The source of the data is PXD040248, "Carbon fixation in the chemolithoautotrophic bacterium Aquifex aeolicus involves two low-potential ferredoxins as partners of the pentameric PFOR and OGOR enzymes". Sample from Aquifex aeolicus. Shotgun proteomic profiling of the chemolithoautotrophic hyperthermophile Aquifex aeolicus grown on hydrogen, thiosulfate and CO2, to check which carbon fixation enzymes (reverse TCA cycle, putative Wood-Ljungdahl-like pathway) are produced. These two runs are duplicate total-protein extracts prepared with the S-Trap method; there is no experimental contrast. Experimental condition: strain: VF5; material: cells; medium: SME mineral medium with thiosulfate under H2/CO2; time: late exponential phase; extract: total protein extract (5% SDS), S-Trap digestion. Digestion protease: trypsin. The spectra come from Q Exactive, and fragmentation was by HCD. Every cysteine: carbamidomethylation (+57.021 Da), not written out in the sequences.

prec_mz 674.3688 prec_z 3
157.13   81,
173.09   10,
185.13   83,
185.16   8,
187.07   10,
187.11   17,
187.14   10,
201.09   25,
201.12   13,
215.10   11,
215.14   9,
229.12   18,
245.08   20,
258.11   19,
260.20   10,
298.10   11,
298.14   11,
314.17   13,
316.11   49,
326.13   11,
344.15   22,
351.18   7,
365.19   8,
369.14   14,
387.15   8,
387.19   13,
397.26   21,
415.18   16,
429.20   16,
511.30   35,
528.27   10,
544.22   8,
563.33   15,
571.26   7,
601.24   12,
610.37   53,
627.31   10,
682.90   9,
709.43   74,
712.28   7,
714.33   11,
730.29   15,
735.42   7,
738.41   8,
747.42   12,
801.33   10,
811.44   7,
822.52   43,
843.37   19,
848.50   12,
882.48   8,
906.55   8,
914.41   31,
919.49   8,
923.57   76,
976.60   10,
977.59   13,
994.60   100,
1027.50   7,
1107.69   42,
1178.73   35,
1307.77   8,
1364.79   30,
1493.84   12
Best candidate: IAEDVEGEALATLVVNHIK
Est. probability: 99%
PTMs: none; Theoretical neutral mass: 2020.0841 Da; Precursor error: +0.2 ppm; Backbone bonds with an ion: 16 of 18; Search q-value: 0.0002; Protein match: Chaperonin GroEL (groEL, O67943); Termini: one end was not made by the enzyme; Order not shown by the fragments: I1-A2, I18-K19
Fragment ions:
- y2, 260.20
- y3, 397.26
- y4, 511.30
- y5, 610.37
- y6, 709.43
- y7, 822.52
- y8, 923.57
- y9, 994.60
- y10, 1107.69
- y11, 1178.73
- y12, 1307.77
- y13, 1364.79
- y13(2+), 682.90
- y14, 1493.84
- y14(2+), 747.42
- b2, 185.13
- b3, 314.17
- b4, 429.20
- b5, 528.27
- b7, 714.33
- b8, 843.37
- b9, 914.41
- b10, 1027.50
- y8-NH3, 906.55
- y9-H2O, 976.60
- y9-NH3, 977.59
- y14-H2O(2+), 738.41
- a2, 157.13
- internal-AT, 173.09
- internal-EG, 187.07
- internal-DV-CO, 187.11
- internal-TL-CO, 187.14
- internal-AE, 201.09
- internal-VE-CO, 201.12
- internal-DV, 215.10
- internal-TL, 215.14
- internal-VE, 229.12
- internal-ED, 245.08
- internal-GEA, 258.11
- internal-AED-H2O, 298.10
- internal-AED, 316.11
- internal-EDV-H2O, 326.13
- internal-EDV, 344.15
- internal-VNH, 351.18
- internal-EGEA, 387.15
- internal-AEDV, 415.18